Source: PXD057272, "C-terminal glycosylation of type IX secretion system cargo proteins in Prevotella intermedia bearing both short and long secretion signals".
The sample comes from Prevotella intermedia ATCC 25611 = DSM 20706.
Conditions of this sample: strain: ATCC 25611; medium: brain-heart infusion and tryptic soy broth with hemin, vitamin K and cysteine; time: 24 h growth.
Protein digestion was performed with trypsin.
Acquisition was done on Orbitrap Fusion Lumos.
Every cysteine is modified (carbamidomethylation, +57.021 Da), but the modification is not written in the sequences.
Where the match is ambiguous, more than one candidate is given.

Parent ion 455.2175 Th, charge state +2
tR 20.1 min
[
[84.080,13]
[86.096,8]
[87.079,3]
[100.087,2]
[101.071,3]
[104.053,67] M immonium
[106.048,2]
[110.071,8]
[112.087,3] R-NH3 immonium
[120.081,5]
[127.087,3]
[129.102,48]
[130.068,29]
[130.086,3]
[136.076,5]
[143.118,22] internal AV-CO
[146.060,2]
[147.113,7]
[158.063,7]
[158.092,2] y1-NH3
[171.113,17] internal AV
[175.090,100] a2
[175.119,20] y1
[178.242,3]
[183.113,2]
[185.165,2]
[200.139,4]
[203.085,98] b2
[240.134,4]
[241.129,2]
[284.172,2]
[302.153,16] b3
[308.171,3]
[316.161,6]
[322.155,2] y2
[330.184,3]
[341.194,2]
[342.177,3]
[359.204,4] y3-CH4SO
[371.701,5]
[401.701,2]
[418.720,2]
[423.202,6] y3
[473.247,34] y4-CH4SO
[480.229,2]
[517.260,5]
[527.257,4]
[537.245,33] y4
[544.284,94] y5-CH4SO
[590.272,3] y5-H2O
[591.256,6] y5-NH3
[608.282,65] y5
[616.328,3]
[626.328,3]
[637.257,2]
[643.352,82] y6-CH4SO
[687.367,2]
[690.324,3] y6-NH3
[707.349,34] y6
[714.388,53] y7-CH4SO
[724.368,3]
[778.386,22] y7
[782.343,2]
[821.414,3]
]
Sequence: MAVANTM(+15.99)R (confidence 99%)
PTMs: oxidation on M7; Chemical formula: C35H64N12O12S2; Theoretical neutral mass: 908.4208 Da; Mass error: -0.4 ppm; Explained intensity: 78%; Bonds covered: 7 of 7; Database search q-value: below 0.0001; Order not fixed by the main ion series: none